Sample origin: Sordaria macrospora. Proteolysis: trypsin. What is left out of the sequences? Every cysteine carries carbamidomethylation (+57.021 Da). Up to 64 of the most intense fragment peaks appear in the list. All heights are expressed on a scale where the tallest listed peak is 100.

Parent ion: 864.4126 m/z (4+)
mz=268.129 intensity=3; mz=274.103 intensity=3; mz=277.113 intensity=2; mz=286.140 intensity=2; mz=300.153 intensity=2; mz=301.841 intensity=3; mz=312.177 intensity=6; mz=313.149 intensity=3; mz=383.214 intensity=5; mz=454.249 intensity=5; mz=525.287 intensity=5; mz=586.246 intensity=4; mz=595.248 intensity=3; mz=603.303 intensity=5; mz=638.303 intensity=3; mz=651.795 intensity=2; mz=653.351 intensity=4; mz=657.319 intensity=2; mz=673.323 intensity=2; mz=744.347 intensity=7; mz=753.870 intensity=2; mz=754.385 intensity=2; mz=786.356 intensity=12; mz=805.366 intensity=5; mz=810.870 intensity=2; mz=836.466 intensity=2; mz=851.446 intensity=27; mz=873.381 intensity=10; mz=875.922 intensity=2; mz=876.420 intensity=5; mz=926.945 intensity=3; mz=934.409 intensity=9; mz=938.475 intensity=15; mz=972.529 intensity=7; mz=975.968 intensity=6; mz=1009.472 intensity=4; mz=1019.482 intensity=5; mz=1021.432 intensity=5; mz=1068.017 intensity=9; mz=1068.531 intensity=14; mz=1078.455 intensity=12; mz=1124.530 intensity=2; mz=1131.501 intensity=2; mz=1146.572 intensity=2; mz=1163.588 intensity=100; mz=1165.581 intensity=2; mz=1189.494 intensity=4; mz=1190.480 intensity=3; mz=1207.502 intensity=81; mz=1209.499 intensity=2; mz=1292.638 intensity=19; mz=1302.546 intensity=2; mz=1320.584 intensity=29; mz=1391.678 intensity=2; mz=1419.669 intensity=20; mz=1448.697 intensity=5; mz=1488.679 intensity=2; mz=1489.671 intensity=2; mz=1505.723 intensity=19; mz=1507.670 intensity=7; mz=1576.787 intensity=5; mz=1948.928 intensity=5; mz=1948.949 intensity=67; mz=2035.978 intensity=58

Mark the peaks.
y2 +HR 312.177
y3 +A 383.214
y4 +A 454.249
y5 +A 525.287
y6 +Q 653.351
y7 +T 754.385
y8 +P 851.446
y9 +S 938.475
y11 +PQ 1163.588
y12 +E 1292.638
y13 +V 1391.678
y14 +G 1448.697
y15 +G 1505.723
y16 +A 1576.787
y18++ +SS 875.922
y20 +PT 1948.949
y21 +S 2035.978
y22++ +V 1068.017
b6 603.303
b8 +SD 805.366
b9 +E 934.409
b10 +S 1021.432
b11 +G 1078.455
b12 +E 1207.502
b13 +I 1320.584
b14 +V 1419.669
y11-NH3 1146.572
y12-NH3++ 638.303
y21-H2O++ 1009.472
b7-NH3 673.323
b12-H2O 1189.494
b12-NH3 1190.480
b12-H2O++ 595.248
b13-H2O++ 651.795
b15-H2O 1488.679
b15-NH3 1489.671
int. SPT-H2O 268.129
int. ASD 274.103
int. SPT 286.140
int. GEI 300.153
int. PQS 313.149

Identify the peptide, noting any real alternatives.
KQSSTASDESGEIVSPTSSAGGVEPQSPTQAAAHR - very strong, 99%

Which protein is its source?
Uncharacterized protein (SMACR_03978, A0A8S9A0S3), residues 1352 to 1386.